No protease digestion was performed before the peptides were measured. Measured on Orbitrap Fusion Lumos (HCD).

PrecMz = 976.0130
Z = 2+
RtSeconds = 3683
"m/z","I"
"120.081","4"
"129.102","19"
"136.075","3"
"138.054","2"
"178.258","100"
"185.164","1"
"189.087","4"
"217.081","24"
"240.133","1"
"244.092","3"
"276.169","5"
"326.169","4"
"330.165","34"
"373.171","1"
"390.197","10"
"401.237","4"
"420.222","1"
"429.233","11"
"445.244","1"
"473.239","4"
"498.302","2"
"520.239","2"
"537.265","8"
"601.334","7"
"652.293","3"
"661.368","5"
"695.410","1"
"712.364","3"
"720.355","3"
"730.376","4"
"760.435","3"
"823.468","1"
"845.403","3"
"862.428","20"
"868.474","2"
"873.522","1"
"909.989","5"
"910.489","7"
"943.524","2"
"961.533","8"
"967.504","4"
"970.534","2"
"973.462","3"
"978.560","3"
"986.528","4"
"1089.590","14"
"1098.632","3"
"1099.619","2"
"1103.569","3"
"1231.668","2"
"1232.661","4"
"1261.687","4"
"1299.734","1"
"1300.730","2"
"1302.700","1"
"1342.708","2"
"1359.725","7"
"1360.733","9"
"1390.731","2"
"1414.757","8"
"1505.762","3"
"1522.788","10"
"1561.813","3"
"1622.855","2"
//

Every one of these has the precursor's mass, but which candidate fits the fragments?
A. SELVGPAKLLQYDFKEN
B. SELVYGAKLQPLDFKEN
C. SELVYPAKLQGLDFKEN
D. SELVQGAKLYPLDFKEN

SELVYGAKLQPLDFKEN (B). The b and y ion matches total 11 for A, 19 for B, 12 for C and 13 for D.

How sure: very high
Identified fragments:
- 390.197: y3
- 537.265: y4
- 652.293: y5
- 862.428: y7
- 1103.569: y9
- 1231.668: y10
- 1302.700: y11
- 1359.725: y12
- 1522.788: y13
- 217.081: b2
- 330.165: b3
- 429.233: b4
- 720.355: b7
- 961.533: b9
- 1089.590: b10
- 1299.734: b12
- 1414.757: b13
- 1561.813: b14
- 909.989: b16++
- 244.092: y2-H2O
- 373.171: y3-NH3
- 520.239: y4-NH3
- 845.403: y7-NH3
- 973.462: y8-NH3
- 1342.708: y12-NH3
- 1505.762: y13-NH3
- 943.524: b9-H2O
- 189.087: a2
- 401.237: a4
- 967.504: prec-NH3++
- 276.169: internal-FK
- 326.169: internal-PLD
- 420.222: internal-YGAK
- 473.239: internal-PLDF
- 601.334: internal-PLDFK
- 730.376: internal-PLDFKE
- 120.081: immonium F
- 136.075: immonium Y
- 910.489: b16++ isotope
- 1360.733: y12 isotope